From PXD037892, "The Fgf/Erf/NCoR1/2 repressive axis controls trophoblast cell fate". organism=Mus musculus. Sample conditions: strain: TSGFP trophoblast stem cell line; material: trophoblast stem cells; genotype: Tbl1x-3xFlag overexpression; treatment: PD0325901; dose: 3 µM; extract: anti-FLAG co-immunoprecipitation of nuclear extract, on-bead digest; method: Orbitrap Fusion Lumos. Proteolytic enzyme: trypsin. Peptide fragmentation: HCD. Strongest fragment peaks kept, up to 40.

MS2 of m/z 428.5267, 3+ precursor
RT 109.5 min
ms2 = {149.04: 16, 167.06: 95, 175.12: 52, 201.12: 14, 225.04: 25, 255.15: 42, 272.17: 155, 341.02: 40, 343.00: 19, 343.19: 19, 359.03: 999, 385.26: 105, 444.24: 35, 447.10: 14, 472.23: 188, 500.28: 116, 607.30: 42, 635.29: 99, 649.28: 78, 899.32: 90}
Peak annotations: y1 +R = 175.12, y2 +P = 272.17, y3 +I = 385.26, y4 +D = 500.28, y5 +C[+45.9877] = 649.28, b2 +RW = 343.19, b3 +E = 472.23, b4 +Y = 635.29, b6 +C[+45.9877]D = 899.32, y2-NH3 = 255.15, a3 = 444.24, a4 = 607.30
Best match: RWEYC[+45.9877]DIPR (confidence 99%)
PTMs: methylthio (MMTS) blocking on C5
Calculated mass: 1282.5587 Da
Matched intensity: 46%
Backbone bonds with an ion: 7 of 8
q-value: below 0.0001
From protein: Plasminogen (Plg, P20918)
Protein positions: 253-261
Species: Mus musculus
Order taken from the database: R1-W2